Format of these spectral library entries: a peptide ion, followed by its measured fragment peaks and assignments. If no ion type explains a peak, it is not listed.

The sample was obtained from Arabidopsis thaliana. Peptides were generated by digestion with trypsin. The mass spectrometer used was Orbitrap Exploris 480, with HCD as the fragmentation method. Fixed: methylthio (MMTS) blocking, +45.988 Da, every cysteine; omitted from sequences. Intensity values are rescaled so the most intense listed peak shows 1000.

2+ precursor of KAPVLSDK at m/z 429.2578
Mz 129.1026 Int 1000 = y1-H2O+
Mz 147.1136 Int 153 = y1+
Mz 169.1348 Int 168 = int. PV-CO
Mz 183.1133 Int 126 = b2-NH3+
Mz 197.1286 Int 137 = int. PV
Mz 200.1404 Int 143 = b2+
Mz 262.1407 Int 153 = y2+
Mz 329.6932 Int 334 = y6++
Mz 349.1737 Int 162 = y3+
Mz 462.2575 Int 342 = y4+
Mz 561.3262 Int 95 = y5+
Mz 658.3777 Int 852 = y6+
Mz 729.4152 Int 325 = y7+
Confidence: 99%

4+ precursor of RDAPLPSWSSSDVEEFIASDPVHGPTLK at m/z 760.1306
Mz 120.0810 Int 152 = imm. F
Mz 129.1026 Int 48 = y1-H2O+
Mz 130.0865 Int 46 = y1-NH3+
Mz 147.1132 Int 68 = y1+
Mz 159.0921 Int 697 = imm. W
Mz 175.0717 Int 59 = int. SS
Mz 185.0923 Int 64 = int. PS
Mz 229.1187 Int 41 = int. VE
Mz 259.0924 Int 62 = int. EE
Mz 290.1000 Int 39 = int. SSD
Mz 343.1734 Int 175 = b3+
Mz 377.1328 Int 43 = int. SSSD
Mz 406.1615 Int 42 = int. EEF
Mz 453.2359 Int 40 = b8-H2O++
Mz 458.2985 Int 51 = y4+
Mz 515.3204 Int 181 = y5+
Mz 525.3157 Int 299 = a5+
Mz 553.3106 Int 1000 = b5+
Mz 561.3048 Int 62 = y11++
Mz 617.8458 Int 45 = y12++
Mz 652.3828 Int 139 = y6+
Mz 691.3813 Int 50 = y13++
Mz 709.3998 Int 96 = a7+
Mz 719.3849 Int 232 = b7-H2O+
Mz 737.3953 Int 389 = b7+
Mz 755.9006 Int 40 = y14++
Mz 820.4246 Int 65 = y15++
Mz 848.5015 Int 404 = y8+
Mz 869.9590 Int 53 = y16++
Mz 895.4846 Int 67 = a8+
Mz 923.4782 Int 104 = b8+
Mz 963.5289 Int 93 = y9+
Mz 970.9893 Int 58 = y18++
Mz 1010.5096 Int 51 = b9+
Mz 1014.5003 Int 72 = y19++
Mz 1050.5608 Int 235 = y10+
Mz 1058.0238 Int 60 = y20++
Mz 1058.5176 Int 98 = y20++ iso1
Mz 1121.5988 Int 460 = y11+
Mz 1234.6809 Int 163 = y12+
Mz 1381.7551 Int 101 = y13+
Mz 1510.7861 Int 51 = y14+
Mz 1639.8394 Int 58 = y15+
Confidence: 99%

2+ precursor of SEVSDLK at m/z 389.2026
Mz 129.1027 Int 217 = y1-H2O+
Mz 130.0867 Int 90 = y1-NH3+
Mz 147.1133 Int 333 = y1+
Mz 175.0710 Int 16 = int. SD-CO
Mz 185.0560 Int 19 = int. SD-H2O
Mz 187.1085 Int 42 = int. VS
Mz 189.0876 Int 1000 = a2+
Mz 199.0716 Int 24 = b2-H2O+
Mz 201.1244 Int 41 = int. EV-CO
Mz 203.0679 Int 23 = int. SD
Mz 211.1084 Int 31 = int. EV-H2O
Mz 217.0827 Int 584 = b2+
Mz 229.1186 Int 20 = int. EV
Mz 231.6311 Int 14 = y4++
Mz 242.1871 Int 37 = y2-H2O+
Mz 260.1978 Int 521 = y2+
Mz 284.1253 Int 94 = int. VSD-H2O
Mz 302.1353 Int 268 = int. VSD
Mz 316.1521 Int 51 = b3+
Mz 375.2249 Int 102 = y3+
Mz 415.2194 Int 38 = int. VSDL
Mz 444.2467 Int 42 = y4-H2O+
Mz 462.2570 Int 387 = y4+
Mz 543.3131 Int 20 = y5-H2O+
Mz 561.3259 Int 792 = y5+
Mz 672.3608 Int 74 = y6-H2O+
Mz 690.3669 Int 90 = y6+
Confidence: 99%

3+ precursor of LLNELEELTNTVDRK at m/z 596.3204
Mz 147.1133 Int 104 = y1+
Mz 187.1081 Int 238 = int. VD-CO
Mz 199.1811 Int 1000 = a2+
Mz 215.1033 Int 194 = int. VD
Mz 215.1398 Int 207 = int. LT
Mz 216.0983 Int 165 = int. TN
Mz 226.0829 Int 94 = int. NE-H2O
Mz 227.1762 Int 281 = b2+
Mz 228.1351 Int 102 = int. LN
Mz 241.0826 Int 139 = int. EE-H2O
Mz 243.1346 Int 121 = int. EL
Mz 244.0936 Int 383 = int. NE
Mz 259.0934 Int 141 = int. EE
Mz 303.2149 Int 220 = y2+
Mz 357.1773 Int 306 = int. LNE
Mz 372.1780 Int 113 = int. ELE
Mz 418.2419 Int 105 = y3+
Mz 517.3103 Int 117 = y4+
Mz 602.8130 Int 114 = y10++
Mz 618.3600 Int 120 = y5+
Mz 659.3560 Int 260 = y11++
Mz 723.8760 Int 148 = y12++
Mz 732.4021 Int 324 = y6+
Mz 772.3881 Int 153 = y13-NH3++
Mz 780.8990 Int 381 = y13++
Mz 833.4498 Int 544 = y7+
Mz 837.4427 Int 153 = y14++
Mz 946.5352 Int 330 = y8+
Mz 1075.5779 Int 302 = y9+
Mz 1204.6213 Int 391 = y10+
Mz 1317.7076 Int 174 = y11+
Confidence: 99%